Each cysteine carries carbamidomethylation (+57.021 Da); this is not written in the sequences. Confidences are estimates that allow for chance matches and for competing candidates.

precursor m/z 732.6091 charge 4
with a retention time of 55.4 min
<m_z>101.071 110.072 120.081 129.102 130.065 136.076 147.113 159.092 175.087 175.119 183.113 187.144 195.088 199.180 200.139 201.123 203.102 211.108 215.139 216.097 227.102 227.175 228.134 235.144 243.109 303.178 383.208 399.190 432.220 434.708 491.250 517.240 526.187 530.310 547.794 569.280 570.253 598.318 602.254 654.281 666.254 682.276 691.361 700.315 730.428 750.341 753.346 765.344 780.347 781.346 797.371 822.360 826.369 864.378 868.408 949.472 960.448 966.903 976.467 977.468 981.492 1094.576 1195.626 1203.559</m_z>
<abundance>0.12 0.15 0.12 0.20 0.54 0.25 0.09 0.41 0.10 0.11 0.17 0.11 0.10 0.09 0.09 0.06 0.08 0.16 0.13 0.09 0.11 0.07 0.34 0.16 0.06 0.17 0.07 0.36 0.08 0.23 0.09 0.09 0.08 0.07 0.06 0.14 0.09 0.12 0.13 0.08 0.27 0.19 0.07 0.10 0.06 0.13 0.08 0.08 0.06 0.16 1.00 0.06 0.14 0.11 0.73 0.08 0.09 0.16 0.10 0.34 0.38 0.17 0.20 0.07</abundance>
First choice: LNTAERYEPETNQWTLIAPMHEQR
Assignment confidence: 0.99
Not ruled out: none in contention
Modified residues: none
Calculated monoisotopic mass: 2926.4032 Da
Matched intensity: 66%
Bond coverage: 14 of 23
Neutral mass: 2926.407 Da
Stretches of unproven order: L1-N2, T3-E8, P9-E10, T11-Q13
Ion assignments: {"101.07": "immonium Q", "110.07": "immonium H", "136.08": "immonium Y", "159.09": "immonium W", "175.12": "y1", "187.14": "TL-CO internal", "199.18": "LI-CO internal", "200.14": "a2", "211.11": "b2-NH3", "215.14": "TL internal", "216.10": "NT internal", "227.10": "EP internal", "227.18": "LI internal", "228.13": "b2", "243.11": "NQ internal", "303.18": "y2", "399.19": "y6++", "432.22": "y3", "434.71": "y7++", "491.25": "y8++", "547.79": "y9++", "569.28": "y4", "570.25": "PETNQ internal", "598.32": "y10++", "691.36": "y11++", "700.32": "y5", "765.34": "b13-NH3++", "780.35": "y6-NH3", "797.37": "y6", "868.41": "y7", "949.47": "a8", "960.45": "b8-NH3", "977.47": "b8", "981.49": "y8", "1094.58": "y9", "1195.63": "y10", "1203.56": "b10"}

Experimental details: Species sampled: Homo sapiens. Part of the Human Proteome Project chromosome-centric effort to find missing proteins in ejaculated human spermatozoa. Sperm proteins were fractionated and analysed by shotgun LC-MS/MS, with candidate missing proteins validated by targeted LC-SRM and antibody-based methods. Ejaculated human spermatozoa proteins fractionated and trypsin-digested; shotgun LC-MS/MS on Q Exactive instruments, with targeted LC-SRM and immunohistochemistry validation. Digested with trypsin. Fragmentation was carried out by HCD.